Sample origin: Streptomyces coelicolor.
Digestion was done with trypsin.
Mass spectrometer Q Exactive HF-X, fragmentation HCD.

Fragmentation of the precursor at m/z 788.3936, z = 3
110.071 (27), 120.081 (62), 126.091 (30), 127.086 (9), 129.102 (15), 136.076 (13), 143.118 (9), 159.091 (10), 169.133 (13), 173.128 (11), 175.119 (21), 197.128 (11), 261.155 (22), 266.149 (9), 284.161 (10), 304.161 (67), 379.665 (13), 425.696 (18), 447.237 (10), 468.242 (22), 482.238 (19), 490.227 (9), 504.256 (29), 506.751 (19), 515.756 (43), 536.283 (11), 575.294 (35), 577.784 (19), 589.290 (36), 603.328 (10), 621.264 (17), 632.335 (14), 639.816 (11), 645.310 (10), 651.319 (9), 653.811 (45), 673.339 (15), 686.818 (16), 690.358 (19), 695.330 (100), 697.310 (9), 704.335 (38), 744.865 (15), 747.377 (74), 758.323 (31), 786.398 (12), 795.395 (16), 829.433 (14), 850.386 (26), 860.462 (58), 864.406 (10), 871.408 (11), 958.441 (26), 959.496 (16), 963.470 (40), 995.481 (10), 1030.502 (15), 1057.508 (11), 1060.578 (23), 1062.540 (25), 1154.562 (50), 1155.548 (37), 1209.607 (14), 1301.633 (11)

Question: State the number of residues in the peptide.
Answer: The peptide has 20 residues.

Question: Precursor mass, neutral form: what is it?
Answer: 2362.159 Da. Working: subtract the proton mass 1.00728 from the m/z, then multiply by 3.

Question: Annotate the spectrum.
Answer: 175.12: y1 +R | 304.16: y2 +E | 490.23: y4 +AD | 621.26: y5 +M | 758.32: y6 +H | 379.67: y6²⁺ | 871.41: y7 +I | 958.44: y8 +S | 1057.51: y9 +V | 1154.56: y10 +P | 577.78: y10²⁺ | 1301.63: y11 +F | 651.32: y11²⁺ | 197.13: b2 +VP | 850.39: b7 | 425.70: b7²⁺ | 963.47: b8 +I | 482.24: b8²⁺ | 1062.54: b9 +V | 1209.61: b10 +F | 1030.50: b18²⁺ | 169.13: a2 | 266.15: PVS-H2O internal | 284.16: PVS internal | 110.07: imm. H | 120.08: imm. F | 126.09: imm. K(ac)-NH3 | 143.12: imm. K(ac)

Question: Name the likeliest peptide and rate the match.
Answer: VPAHC[Carbamidomethyl]DK[Acetyl]IVFPVSIHMADER
Probability: 0.99